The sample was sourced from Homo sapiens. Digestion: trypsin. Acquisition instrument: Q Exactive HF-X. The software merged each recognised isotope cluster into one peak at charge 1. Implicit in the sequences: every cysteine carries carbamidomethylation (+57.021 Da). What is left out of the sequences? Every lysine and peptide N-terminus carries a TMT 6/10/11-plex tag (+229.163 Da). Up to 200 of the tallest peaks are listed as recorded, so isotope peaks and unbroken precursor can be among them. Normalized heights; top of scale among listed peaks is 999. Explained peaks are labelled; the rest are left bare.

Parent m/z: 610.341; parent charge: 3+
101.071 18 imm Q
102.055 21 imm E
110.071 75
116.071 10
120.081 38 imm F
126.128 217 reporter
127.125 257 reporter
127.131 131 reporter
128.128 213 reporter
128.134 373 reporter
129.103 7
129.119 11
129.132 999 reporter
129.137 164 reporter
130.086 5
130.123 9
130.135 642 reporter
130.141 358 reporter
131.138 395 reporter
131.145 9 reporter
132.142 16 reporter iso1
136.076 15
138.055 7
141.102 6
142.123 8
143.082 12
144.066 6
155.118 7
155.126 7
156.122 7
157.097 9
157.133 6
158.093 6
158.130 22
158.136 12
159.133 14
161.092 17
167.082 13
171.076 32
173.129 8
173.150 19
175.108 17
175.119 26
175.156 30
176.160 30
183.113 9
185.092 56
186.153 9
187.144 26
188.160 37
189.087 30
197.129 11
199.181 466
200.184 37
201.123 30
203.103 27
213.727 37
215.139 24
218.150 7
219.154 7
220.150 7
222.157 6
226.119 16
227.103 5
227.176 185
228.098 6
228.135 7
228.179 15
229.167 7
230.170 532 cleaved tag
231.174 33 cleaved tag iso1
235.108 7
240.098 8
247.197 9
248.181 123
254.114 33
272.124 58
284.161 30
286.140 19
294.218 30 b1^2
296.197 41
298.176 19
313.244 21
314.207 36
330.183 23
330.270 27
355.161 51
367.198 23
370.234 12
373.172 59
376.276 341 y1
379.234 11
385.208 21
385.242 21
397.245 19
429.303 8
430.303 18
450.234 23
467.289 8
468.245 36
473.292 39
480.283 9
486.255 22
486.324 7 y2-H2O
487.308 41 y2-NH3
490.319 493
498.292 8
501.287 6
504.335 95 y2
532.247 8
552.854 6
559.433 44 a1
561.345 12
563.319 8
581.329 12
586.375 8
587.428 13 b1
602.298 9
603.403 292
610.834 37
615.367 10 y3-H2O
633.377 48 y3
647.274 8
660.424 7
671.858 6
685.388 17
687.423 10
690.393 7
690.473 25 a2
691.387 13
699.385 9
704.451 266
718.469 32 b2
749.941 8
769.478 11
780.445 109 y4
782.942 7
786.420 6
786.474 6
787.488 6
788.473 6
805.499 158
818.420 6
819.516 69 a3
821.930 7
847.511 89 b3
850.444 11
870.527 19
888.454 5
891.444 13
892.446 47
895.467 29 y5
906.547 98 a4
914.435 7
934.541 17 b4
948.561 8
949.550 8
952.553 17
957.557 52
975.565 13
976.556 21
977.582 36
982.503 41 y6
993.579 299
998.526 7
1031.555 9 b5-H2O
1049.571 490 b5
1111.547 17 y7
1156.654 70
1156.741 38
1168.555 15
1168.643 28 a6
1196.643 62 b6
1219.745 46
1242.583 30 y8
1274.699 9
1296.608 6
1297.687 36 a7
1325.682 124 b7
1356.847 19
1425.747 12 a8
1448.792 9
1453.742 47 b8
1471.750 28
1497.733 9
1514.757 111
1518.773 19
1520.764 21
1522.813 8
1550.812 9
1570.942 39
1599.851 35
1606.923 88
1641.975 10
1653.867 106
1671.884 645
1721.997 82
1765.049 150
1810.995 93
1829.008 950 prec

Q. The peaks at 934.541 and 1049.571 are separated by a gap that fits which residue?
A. Gap: 115.030 | Match: aspartate (D) | Residue mass: 115.027

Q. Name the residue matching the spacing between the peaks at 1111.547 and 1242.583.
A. The distance between the peaks is 131.036, which fits the residue mass of methionine (M), 131.040.

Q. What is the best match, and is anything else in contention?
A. KMESDFEQK, high

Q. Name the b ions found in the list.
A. b1, b2, b3, b4, b5, b6, b7 and b8.

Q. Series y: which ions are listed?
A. y1, y2, y3, y4, y5, y6, y7 and y8.

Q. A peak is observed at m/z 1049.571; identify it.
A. m/z 1049.571 represents b5, namely the first 5 residues (KMESD), charge 1+.